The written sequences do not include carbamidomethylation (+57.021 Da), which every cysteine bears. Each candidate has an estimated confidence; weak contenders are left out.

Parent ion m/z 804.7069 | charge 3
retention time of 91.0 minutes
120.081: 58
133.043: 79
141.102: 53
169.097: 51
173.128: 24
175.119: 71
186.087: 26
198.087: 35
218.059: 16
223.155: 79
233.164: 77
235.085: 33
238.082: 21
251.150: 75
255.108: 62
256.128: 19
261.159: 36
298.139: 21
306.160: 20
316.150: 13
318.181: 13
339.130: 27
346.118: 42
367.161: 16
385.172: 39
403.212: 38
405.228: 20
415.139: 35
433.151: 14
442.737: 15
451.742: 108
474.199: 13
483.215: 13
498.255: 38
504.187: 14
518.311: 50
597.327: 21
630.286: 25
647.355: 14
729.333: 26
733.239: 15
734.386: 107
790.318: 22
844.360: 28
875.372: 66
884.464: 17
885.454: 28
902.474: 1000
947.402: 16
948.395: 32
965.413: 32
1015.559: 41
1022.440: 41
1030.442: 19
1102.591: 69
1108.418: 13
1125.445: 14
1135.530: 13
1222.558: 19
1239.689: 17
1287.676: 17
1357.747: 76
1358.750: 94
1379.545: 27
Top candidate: LFGNSGACSACGQSIPASELVMR
Assignment confidence: confident
Calculated mass: 2411.1032 Da | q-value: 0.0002 | Protein: LIM domain transcription factor LMO4 (LMO4, P61968) | Location: 80-102
Annotated peaks: 175.119 y1+; 306.160 y2+; 405.228 y3+; 518.311 y4+; 647.355 y5+; 734.386 y6+; 403.212 y7++; 902.474 y8+; 451.742 y8++; 1015.559 y9+; 1102.591 y10+; 1287.676 y12+; 261.159 b2+; 318.181 b3+; 965.413 b10+; 1125.445 b11+; 884.464 y8-H2O+; 885.454 y8-NH3+; 442.737 y8-H2O++; 630.286 b7-NH3+; 790.318 b8-NH3+; 947.402 b10-H2O+; 948.395 b10-NH3+; 1108.418 b11-NH3+; 1379.545 b14-H2O+; 233.164 a2+; 141.102 int PA-CO; 169.097 int PA; 186.087 int GQ; 218.059 int CG; 256.128 int PAS; 346.118 int CGQ; 385.172 int PASE; 433.151 int CGQS; 498.255 int PASEL; 597.327 int PASELV; 120.081 imm. F; 133.043 imm. C(cam)

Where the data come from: Species listed for the study: Homo sapiens and Mus musculus. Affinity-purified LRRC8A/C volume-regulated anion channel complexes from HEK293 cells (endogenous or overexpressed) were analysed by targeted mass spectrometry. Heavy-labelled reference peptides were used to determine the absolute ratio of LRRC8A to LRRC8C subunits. The enzyme used for digestion was trypsin. Which instrument? Orbitrap Exploris 480.